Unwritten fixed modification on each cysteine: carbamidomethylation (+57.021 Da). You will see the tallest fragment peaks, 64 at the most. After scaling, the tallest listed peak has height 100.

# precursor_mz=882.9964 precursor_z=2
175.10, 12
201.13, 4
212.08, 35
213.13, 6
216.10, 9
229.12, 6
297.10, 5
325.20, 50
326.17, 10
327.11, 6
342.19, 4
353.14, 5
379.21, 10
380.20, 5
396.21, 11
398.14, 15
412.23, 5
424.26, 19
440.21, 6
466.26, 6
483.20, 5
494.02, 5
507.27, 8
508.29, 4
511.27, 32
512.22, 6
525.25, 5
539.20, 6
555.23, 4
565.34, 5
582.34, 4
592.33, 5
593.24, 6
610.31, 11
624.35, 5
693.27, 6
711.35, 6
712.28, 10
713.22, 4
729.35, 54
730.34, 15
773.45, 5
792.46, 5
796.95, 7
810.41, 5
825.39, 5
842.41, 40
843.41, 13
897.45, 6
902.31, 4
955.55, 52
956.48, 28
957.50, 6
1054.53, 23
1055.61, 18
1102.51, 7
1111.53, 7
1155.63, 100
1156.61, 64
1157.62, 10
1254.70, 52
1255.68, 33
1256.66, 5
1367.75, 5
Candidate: ADPNLVTVILPQSLER
Match confidence: 99%
PTMs: none
Theoretical neutral mass: 1763.9781 Da
Intensity explained: 67%
Backbone bonds with an ion: 8 of 15
Species: Trichodesmium erythraeum
Stretches of unproven order: A1-N4, P11-E15
Marked peaks: {"175.10": "y1", "398.14": "b4", "483.20": "a5", "511.27": "b5", "512.22": "b5 13C", "582.34": "a6", "592.33": "b6-18", "593.24": "b6-17", "610.31": "b6", "693.27": "b7-18", "712.28": "y6-17", "713.22": "y6-17 13C", "729.35": "y6", "730.34": "y6 13C", "792.46": "b8-18", "810.41": "b8", "825.39": "y7-17", "842.41": "y7", "843.41": "y7 13C", "955.55": "y8", "956.48": "y8 13C", "1054.53": "y9", "1055.61": "y9 13C", "1155.63": "y10", "1156.61": "y10 13C", "1254.70": "y11", "1255.68": "y11 13C", "1367.75": "y12"}

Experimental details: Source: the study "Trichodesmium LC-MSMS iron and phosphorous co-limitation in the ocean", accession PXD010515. Sample: Trichodesmium erythraeum IMS101. The sample: strain: IMS101. Cleavage enzyme: trypsin. The instrument used was Orbitrap Fusion. Fragments were measured at unit resolution, so match them within 0.5 m/z.